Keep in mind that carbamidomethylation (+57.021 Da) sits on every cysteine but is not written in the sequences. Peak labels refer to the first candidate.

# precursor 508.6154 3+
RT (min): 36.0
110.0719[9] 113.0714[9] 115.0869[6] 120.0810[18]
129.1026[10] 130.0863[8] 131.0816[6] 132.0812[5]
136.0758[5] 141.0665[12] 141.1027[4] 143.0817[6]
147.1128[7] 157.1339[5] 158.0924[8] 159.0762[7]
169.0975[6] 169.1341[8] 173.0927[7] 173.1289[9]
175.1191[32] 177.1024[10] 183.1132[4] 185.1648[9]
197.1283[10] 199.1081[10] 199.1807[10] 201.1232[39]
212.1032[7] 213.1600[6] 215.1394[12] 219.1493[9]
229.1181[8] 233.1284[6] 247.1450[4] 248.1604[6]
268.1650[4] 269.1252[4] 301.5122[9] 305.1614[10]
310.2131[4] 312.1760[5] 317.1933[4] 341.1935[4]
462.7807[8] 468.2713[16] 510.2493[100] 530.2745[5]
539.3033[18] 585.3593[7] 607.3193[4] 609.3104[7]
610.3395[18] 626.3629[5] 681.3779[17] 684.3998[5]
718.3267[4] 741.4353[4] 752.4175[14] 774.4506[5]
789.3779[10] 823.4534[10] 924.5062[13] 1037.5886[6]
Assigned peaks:
* 175.12 = y(1) +R
* 312.18 = y(2) +H
* 468.27 = y(4) +GV
* 539.30 = y(5) +A
* 610.34 = y(6) +A
* 681.38 = y(7) +A
* 341.19 = y(7)²⁺
* 752.42 = y(8) +A
* 823.45 = y(9) +A
* 924.51 = y(10) +T
* 1037.59 = y(11) +L
* 159.08 = b(2) +GT
* 158.09 = y(1)-NH3
* 141.07 = b(2)-H2O
* 269.13 = b(3)-H2O
* 131.08 = a(2)
* 110.07 = Imm-H
Peptide: GTQTVLTAAAAAGVHR, probability 0.99
Modified residues: none | Theoretical neutral mass: 1522.8216 Da | Precursor mass error: +1.8 ppm | Matched intensity: 30% | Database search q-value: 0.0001 | Species: Streptomyces peucetius | Observed mass: 1522.824 Da | Order taken from the database: G1-T2, Q3-V5, G13-V14

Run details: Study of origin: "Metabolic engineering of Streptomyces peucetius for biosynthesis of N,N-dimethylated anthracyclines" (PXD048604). Sampled organism(s): Streptomyces peucetius subsp. caesius. The protease used was trypsin. For these measurements the instrument was Q Exactive HF and fragmentation was done by HCD.